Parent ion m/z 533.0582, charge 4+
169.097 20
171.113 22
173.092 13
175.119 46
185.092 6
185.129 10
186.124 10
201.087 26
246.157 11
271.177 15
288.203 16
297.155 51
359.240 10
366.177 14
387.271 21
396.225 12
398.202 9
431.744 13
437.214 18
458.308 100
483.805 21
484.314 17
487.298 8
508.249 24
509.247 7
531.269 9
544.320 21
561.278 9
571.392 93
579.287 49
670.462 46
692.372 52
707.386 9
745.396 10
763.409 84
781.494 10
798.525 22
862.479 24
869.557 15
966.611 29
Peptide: EVHAAALAVAETPAQVIAVLR
Confidence in the match: 99%
Also possible: n/a
Error: +1.5 ppm
Bonds covered: 16 of 20
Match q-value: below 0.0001
Source protein: YtoQ family protein (SPO3492, Q5LMS0)
Observed mass: 2128.204 Da
Order not fixed by the main ion series: E1-H3, A10-T12
Fragment annotation: 175.119 y1, 288.203 y2, 387.271 y3, 458.308 y4, 571.392 y5, 670.462 y6, 798.525 y7, 869.557 y8, 966.611 y9, 483.805 y9++, 366.177 b3, 437.214 b4, 508.249 b5, 579.287 b6, 692.372 b7, 763.409 b8, 862.479 b9, 431.744 b9++, 271.177 y2-NH3, 781.494 y7-NH3, 561.278 b6-H2O, 745.396 b8-H2O, 169.097 int. PA, 171.113 int. AV, 173.092 int. AE-CO, 185.129 int. AL, 201.087 int. AE, 297.155 int. PAQ, 396.225 int. PAQV, 398.202 int. TPAQ

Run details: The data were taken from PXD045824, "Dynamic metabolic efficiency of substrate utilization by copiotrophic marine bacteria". The study covers Alteromonas macleodii and Ruegeria pomeroyi DSS-3. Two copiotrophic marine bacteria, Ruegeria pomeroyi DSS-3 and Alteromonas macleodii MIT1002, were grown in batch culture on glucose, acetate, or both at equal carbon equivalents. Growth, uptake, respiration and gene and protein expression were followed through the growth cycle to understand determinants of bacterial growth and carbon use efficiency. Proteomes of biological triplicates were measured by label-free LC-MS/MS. Sample details: strain: DSS-3; material: cells; medium: acetate. Proteins were proteolysed with trypsin. Recorded on Orbitrap Fusion.